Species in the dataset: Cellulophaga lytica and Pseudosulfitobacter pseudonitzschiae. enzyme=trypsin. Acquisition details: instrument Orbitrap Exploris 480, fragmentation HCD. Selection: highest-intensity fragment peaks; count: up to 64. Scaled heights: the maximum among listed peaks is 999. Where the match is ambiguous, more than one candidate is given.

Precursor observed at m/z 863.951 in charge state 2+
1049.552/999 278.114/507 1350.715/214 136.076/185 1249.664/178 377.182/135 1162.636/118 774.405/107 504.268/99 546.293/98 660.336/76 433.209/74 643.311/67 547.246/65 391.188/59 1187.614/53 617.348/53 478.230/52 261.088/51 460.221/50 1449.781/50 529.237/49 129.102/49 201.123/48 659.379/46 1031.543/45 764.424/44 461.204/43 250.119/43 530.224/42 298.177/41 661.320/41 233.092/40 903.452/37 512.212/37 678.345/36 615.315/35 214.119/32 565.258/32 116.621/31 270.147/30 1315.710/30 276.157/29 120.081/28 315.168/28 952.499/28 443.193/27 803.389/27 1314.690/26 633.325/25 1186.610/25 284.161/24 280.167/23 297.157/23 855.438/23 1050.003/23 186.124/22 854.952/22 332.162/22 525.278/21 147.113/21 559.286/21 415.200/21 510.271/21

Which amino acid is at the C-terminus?
K (lysine).

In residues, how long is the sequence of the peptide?
Number of residues: 15.

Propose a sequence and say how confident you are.
YNVTSIPSTFILDEK
How sure: firm, 99%

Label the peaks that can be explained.
ion	m/z
y1 +K	147.11
y2 +E	276.16
y3 +D	391.19
y4 +L	504.27
y5 +I	617.35
y6 +F	764.42
y8 +ST	952.50
y9 +P	1049.55
y9^2+	525.28
y10 +I	1162.64
y11 +S	1249.66
y12 +T	1350.72
y13 +V	1449.78
b2 +YN	278.11
b3 +V	377.18
b4 +T	478.23
b5 +S	565.26
b6 +I	678.35
y1-H2O	129.10
y9-H2O	1031.54
b2-NH3	261.09
b4-H2O	460.22
b4-NH3	461.20
b5-H2O	547.25
b6-H2O	660.34
b6-NH3	661.32
a2	250.12
p-H2O^2+	854.95
p-NH3^2+	855.44
internal-NV-CO	186.12
internal-VT	201.12
internal-NV	214.12
internal-SIP-H2O	280.17
internal-NVT-H2O	297.16
internal-SIP	298.18
internal-NVT	315.17
internal-PSTF	433.21
internal-PSTFI	546.29
internal-PSTFIL	659.38
imm F	120.08
imm Y	136.08

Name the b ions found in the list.
b2, b3, b4, b5 and b6.

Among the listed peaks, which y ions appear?
y1, y2, y3, y4, y5, y6, y8, y9, y10, y11, y12 and y13.

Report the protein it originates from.
Alkyl hydroperoxide reductase/ Thiol specific antioxidant/ Mal allergen (Celly_2819, F0RBI6, Cellulophaga lytica), residues 333 to 347.